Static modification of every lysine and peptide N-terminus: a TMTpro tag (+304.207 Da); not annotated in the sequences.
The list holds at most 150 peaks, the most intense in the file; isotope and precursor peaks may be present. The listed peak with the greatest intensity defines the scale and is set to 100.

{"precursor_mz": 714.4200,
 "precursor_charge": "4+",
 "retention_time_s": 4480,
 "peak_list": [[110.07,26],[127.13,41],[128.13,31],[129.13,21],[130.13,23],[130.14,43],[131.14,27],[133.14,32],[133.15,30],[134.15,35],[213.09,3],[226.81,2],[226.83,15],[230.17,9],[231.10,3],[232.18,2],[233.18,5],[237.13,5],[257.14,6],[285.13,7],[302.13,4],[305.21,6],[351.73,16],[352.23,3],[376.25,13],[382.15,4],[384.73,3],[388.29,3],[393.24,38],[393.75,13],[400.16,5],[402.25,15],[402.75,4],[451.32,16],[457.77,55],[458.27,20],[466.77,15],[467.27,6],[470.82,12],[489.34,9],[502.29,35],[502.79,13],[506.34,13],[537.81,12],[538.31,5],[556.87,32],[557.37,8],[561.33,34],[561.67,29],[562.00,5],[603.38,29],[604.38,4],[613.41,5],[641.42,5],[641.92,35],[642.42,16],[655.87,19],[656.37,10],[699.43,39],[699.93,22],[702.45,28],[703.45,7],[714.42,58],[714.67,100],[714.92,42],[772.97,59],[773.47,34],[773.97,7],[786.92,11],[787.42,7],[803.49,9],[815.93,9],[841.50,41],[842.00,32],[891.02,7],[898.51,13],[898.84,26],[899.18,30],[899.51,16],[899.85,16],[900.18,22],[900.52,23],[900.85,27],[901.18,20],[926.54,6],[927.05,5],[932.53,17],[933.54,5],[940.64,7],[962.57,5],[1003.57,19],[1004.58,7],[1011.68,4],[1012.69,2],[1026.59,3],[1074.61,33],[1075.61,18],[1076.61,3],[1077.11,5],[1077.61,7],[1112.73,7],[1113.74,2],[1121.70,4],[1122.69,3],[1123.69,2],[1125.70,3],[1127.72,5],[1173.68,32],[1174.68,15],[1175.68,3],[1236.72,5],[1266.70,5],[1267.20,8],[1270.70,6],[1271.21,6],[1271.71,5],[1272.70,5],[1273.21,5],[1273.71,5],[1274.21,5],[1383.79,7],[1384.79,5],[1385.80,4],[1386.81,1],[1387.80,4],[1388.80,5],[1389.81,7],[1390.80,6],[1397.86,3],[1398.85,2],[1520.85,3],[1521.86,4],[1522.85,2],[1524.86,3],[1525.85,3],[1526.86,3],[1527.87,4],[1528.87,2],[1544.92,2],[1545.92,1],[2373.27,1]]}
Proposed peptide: ALNVTEAAVHFDGITAGKK - confident
Elemental formula: C110[13C]21H215N27[15N]6O36
Theoretical neutral mass: 2853.6534 Da
Share of listed intensity explained: 68%
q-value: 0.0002
Organism: Bdellovibrio bacteriovorus
Annotated peaks:
mz,ion
110.07,imm H
127.13,reporter
128.13,reporter
129.13,reporter
130.13,reporter
130.14,reporter
131.14,reporter
133.14,reporter
133.15,reporter
134.15,reporter
213.09,internal TE-18
231.10,internal TE
237.13,internal VH
257.14,internal HF-28
285.13,internal HF
302.13,internal TEA
305.21,tag ion
376.25,b1
400.16,internal HFD
451.32,y1
470.82,y3^2
489.34,b2
506.34,y4^2
556.87,y5^2
557.37,y5^2 iso1
561.33,y10^3
561.67,y10^3 iso1
562.00,y10^3 iso2
603.38,b3
604.38,b3 iso1
613.41,y6^2
641.92,y7^2
642.42,y7^2 iso1
655.87,b10^2
656.37,b10^2 iso1
699.43,y8^2
699.93,y8^2 iso1
702.45,b4
703.45,b4 iso1
714.42,prec^4
714.67,prec^4 iso1
714.92,prec^4 iso2
772.97,y9^2
773.47,y9^2 iso1
773.97,y9^2 iso2
786.92,b12^2
787.42,b12^2 iso1
803.49,b5
841.50,y10^2
842.00,y10^2 iso1
891.02,y11^2
926.54,y12^2
927.05,y12^2 iso1
932.53,b6
933.54,b6 iso1
940.64,y3
1003.57,b7
1004.58,b7 iso1
1011.68,y4
1012.69,y4 iso1
1026.59,y14^2
1074.61,b8
1075.61,b8 iso1
1076.61,b8 iso2
1077.11,y15^2
1077.61,y15^2 iso1
1112.73,y5
1113.74,y5 iso1
1173.68,b9
1174.68,b9 iso1
1175.68,b9 iso2
1397.86,y8
1544.92,y9
1545.92,y9 iso1

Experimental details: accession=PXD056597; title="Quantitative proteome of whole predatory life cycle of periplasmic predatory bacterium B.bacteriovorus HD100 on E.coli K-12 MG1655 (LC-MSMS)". The sample was taken from Bdellovibrio bacteriovorus HD100. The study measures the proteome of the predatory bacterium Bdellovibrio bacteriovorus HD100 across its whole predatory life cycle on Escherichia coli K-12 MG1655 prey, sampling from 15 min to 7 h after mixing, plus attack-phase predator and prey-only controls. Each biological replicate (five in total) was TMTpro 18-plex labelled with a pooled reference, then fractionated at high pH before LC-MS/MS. Recorded for this sample: strain: HD100 and K-12 MG1655; material: cell pellet; genotype: wild type; medium: Ca/HEPES buffer. Proteins were cut into peptides with trypsin. The mass spectrometer used for acquisition was Orbitrap Fusion Lumos.